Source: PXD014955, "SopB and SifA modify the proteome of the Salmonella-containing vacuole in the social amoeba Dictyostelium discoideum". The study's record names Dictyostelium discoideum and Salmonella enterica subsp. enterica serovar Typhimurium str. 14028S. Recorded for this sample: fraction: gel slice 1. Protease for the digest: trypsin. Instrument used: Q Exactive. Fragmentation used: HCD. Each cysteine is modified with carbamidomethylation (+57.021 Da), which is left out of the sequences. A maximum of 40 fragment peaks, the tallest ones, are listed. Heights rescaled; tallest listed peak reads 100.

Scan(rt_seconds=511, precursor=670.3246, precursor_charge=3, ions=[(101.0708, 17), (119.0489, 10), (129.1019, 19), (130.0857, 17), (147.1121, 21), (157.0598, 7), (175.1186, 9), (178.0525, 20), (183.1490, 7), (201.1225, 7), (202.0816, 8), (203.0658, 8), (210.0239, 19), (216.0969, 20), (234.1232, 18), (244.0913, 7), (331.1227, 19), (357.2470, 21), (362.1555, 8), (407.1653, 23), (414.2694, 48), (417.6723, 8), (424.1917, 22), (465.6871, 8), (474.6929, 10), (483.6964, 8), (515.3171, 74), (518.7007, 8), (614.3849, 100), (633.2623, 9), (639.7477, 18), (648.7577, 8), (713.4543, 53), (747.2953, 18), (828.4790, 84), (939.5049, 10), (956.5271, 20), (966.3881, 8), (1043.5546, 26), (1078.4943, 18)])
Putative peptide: QGHTPENSDSQDVVTGPIK
Probability correct: 0.99
Monoisotopic mass: 2007.9498 Da
Intensity explained: 80%
Taxon: Dictyostelium discoideum
Neutral mass: 2007.952 Da
Peak assignments:
m/z 101.0708: a(1)+
m/z 129.1019: y(1)-H2O+
m/z 130.0857: y(1)-NH3+
m/z 147.1121: y(1)+
m/z 201.1225: int VT
m/z 202.0816: int NS
m/z 203.0658: int SD
m/z 216.0969: int SQ
m/z 244.0913: int EN
m/z 331.1227: int ENS
m/z 357.2470: y(3)+
m/z 407.1653: b(4)-NH3+
m/z 414.2694: y(4)+
m/z 417.6723: b(8)-NH3++
m/z 424.1917: b(4)+
m/z 474.6929: b(9)-H2O++
m/z 483.6964: b(9)++
m/z 515.3171: y(5)+
m/z 518.7007: b(10)-NH3++
m/z 614.3849: y(6)+
m/z 633.2623: b(6)-NH3+
m/z 639.7477: b(12)-H2O++
m/z 648.7577: b(12)++
m/z 713.4543: y(7)+
m/z 747.2953: b(7)-NH3+
m/z 828.4790: y(8)+
m/z 939.5049: y(9)-NH3+
m/z 966.3881: b(9)+